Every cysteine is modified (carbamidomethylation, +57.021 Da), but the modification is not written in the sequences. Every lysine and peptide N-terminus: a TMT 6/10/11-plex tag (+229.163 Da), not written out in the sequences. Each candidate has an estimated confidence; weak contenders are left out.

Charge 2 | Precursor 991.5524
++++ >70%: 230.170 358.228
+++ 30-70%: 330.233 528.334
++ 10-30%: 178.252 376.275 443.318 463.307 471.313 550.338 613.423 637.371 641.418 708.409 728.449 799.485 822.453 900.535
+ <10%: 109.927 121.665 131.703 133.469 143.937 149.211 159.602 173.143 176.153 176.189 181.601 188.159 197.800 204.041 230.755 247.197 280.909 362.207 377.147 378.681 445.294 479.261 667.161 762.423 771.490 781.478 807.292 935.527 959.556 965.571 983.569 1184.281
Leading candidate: QLGISATM[Oxidation]LNASSSK - near certain, 99%
Calculated monoisotopic mass: 1981.0920 Da
Matched intensity: 79%
Backbone bonds with an ion: 14 of 14
From protein: ATP-dependent DNA helicase Q1 (RECQL, P46063)
Organism: Homo sapiens
Peak identities:
230.170: cleaved tag
330.233: a1
358.228: b1
376.275: y1
443.318: a2
445.294: y2-H2O
463.307: y2
471.313: b2
528.334: b3
550.338: y3
613.423: a4
637.371: y4
641.418: b4
708.409: y5
728.449: b5
771.490: a6
781.478: b6-H2O
799.485: b6
822.453: y6
900.535: b7
935.527: y7
959.556: prec-CH4SO++
983.569: b8-CH4SO

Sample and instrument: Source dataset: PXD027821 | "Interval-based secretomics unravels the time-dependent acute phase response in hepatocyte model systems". Organism(s): Homo sapiens. Recorded for this sample: material: secretome (cell culture supernatant). Digestion of the proteins employed trypsin. The data come from Q Exactive.